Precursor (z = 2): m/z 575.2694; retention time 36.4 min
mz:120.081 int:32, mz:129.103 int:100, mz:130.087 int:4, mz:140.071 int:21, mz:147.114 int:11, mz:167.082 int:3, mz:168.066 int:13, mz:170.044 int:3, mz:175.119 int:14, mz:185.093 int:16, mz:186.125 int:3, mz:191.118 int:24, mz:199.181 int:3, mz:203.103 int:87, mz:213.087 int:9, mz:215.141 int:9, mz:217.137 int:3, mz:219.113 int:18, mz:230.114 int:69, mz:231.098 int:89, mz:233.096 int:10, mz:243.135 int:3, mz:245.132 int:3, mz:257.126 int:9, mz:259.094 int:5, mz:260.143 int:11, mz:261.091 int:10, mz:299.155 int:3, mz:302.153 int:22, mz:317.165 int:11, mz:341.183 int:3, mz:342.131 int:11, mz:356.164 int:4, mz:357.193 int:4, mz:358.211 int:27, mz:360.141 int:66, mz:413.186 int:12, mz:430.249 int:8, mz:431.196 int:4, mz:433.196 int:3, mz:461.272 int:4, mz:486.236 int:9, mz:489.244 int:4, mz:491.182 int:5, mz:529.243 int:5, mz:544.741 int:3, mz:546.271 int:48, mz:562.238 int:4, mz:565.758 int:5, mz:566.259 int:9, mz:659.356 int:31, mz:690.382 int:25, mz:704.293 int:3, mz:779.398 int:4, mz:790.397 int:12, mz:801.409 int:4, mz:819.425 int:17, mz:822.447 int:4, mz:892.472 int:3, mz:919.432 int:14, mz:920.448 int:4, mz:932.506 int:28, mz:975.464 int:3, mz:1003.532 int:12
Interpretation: TEEMLGMKPN
Confidence: 99%
Next best: none found
Mods: none; Elemental formula: C47H80N12O17S2; Theoretical neutral mass: 1148.5206 Da; Mass error: +3.2 ppm; Backbone bonds with an ion: 6 of 9; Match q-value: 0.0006; Species: Brucella abortus; Precursor neutral mass: 1148.524 Da; Cleavage: one end was not made by the enzyme
Peak assignments:
a2 203.10
b2-H2O 213.09
ML-CO internal 217.14
y2 230.11
b2 231.10
EM-CO internal 233.10
ML internal 245.13
EE internal 259.09
MK internal 260.14
EM internal 261.09
MLG internal 302.15
GMK internal 317.17
y3-NH3 341.18
b3-H2O 342.13
MKP internal 357.19
y3 358.21
b3 360.14
LGMK internal 430.25
EMLG internal 431.20
MLGM internal 433.20
b4 491.18
y5-NH3 529.24
y5 546.27
prec-H2O++ 566.26
y6 659.36
y7 790.40
y8 919.43

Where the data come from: Species: Brucella abortus. Conditions of this sample: strain: 104-M; material: cells. The protease used was trypsin. Data were collected on Q Exactive.